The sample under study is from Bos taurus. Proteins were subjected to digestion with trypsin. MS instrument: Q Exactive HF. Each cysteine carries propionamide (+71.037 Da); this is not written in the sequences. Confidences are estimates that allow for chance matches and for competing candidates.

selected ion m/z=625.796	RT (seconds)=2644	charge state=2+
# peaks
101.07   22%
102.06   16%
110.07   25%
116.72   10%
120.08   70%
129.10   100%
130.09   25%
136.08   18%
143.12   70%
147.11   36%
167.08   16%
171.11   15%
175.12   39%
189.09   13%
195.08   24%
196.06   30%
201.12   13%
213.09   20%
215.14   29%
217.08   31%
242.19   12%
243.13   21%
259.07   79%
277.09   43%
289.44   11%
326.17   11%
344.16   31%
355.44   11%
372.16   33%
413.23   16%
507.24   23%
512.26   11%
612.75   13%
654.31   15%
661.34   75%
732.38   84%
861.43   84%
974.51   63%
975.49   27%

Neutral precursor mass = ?
Neutral mass = 2 × (m/z − 1.00728) = 1249.577 Da.

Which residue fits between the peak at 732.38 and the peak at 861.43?
The residue matching the gap of 129.05 is glutamate (E), residue mass 129.04.

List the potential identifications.
EM(+15.99)IEAGMNIAR
P(correct): 0.99

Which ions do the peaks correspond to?
a1: 102.06
y1: 175.12
b2-CH4SO: 213.09
int. IE-CO: 215.14
int. IE: 243.13
b2-H2O: 259.07
b2: 277.09
b3-CH4SO: 326.17
b3-H2O: 372.16
y6: 661.34
y7: 732.38
y8: 861.43
y9: 974.51

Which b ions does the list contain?
b2.

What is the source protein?
Pyruvate kinase (PKLR, A0AAA9SCU3), residues 106 to 116.

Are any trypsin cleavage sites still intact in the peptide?
The peptide contains none.